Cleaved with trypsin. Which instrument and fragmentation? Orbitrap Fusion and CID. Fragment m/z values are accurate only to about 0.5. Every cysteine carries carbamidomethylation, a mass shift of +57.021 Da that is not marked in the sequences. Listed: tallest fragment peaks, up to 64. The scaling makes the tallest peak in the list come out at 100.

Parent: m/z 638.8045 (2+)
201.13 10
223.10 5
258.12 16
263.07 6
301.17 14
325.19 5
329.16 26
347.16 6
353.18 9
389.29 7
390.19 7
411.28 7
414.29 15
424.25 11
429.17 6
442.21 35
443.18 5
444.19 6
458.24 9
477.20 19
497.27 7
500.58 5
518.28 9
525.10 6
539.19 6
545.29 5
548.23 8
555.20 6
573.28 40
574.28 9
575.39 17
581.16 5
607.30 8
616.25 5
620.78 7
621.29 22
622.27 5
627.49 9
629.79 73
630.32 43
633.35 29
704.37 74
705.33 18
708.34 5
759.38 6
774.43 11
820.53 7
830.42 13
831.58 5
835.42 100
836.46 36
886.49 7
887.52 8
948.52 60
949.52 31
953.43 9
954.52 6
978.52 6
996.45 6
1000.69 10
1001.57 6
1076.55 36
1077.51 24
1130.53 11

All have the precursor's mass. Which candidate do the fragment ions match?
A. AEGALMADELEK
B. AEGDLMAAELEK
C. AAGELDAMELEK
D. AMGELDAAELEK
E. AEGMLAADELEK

Select A (AEGALMADELEK).

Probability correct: 99%
Peak labels:
mz,ion
389.29,y3
518.28,y4
633.35,y5
704.37,y6
835.42,y7
948.52,y8
1076.55,y10
201.13,b2
258.12,b3
329.16,b4
442.21,b5
573.28,b6
759.38,b8
1130.53,b11
424.25,b5-H2O
555.20,b6-H2O
301.17,a4
414.29,a5
545.29,a6
629.79,prec-H2O++
443.18,b5 M+1
574.28,b6 M+1
705.33,y6 M+1
836.46,y7 M+1
949.52,y8 M+1
1077.51,y10 M+1